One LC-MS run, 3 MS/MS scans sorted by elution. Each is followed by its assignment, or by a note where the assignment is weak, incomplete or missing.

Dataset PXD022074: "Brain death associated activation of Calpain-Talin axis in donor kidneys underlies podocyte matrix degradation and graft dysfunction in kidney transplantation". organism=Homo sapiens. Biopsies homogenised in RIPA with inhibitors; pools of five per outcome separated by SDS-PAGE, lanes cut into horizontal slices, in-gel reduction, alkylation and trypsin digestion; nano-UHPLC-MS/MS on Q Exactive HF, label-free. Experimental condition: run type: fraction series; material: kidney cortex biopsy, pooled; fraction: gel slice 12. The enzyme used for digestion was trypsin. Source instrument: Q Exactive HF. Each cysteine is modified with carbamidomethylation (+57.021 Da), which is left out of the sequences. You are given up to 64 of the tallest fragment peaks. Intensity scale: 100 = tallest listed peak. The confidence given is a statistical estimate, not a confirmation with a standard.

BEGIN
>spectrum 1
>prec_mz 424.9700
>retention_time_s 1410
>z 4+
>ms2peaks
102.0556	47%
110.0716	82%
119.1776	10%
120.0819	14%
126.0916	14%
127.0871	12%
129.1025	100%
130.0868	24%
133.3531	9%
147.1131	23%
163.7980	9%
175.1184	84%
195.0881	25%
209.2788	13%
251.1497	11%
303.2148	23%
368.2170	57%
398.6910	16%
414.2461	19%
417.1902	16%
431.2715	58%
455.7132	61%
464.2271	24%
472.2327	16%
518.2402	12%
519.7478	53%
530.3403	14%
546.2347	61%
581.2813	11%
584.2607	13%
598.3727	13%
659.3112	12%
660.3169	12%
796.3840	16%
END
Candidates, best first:
1) RMEELHNQEVQKR: confident
Peak identities:
175.1184  y1
110.0716  imm. H
455.7132  b7(2+)
546.2347  b4
431.2715  y3
519.7478  b8(2+)
102.0556  imm. E
303.2148  y2
414.2461  y3-NH3
398.6910  b6(2+)
417.1902  b3
796.3840  b6
530.3403  y4
584.2607  b9(2+)
518.2402  a4
659.3112  b5
251.1497  internal LH

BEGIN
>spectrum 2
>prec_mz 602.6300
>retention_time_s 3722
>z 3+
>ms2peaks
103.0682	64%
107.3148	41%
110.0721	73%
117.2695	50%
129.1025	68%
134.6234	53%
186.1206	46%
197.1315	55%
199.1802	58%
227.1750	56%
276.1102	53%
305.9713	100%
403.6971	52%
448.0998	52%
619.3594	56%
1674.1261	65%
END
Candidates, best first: unknown

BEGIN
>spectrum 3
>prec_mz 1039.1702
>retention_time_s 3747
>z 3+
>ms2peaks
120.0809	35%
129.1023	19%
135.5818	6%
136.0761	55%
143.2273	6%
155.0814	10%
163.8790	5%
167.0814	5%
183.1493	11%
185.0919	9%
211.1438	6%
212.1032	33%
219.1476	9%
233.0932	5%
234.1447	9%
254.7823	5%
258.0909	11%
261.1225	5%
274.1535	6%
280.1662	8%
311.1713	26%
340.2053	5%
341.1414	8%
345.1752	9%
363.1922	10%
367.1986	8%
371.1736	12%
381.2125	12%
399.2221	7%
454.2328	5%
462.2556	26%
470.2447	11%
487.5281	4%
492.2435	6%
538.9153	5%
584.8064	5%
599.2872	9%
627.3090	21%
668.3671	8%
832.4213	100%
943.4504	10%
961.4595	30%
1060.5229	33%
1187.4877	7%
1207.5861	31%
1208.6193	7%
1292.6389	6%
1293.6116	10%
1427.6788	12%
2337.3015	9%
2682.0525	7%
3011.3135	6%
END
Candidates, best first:
1) SSPSLTILAGGKCDDSVGYFVEPCIVESK: fairly confident
Peak identities:
832.4213  y7
136.0761  imm. Y
120.0809  imm. F
1060.5229  y9
1207.5861  y10
961.4595  y8
462.2556  y4
129.1023  y1-H2O
371.1736  internal PCI
1427.6788  y12
470.2447  internal PCIV
258.0909  internal PC
943.4504  y8-H2O
363.1922  y3
599.2872  internal PCIVE
185.0919  internal SP
345.1752  y3-H2O
234.1447  y2
341.1414  b4-H2O
668.3671  b7-H2O
399.2221  internal PSLT
167.0814  internal SP-H2O
454.2328  b5-H2O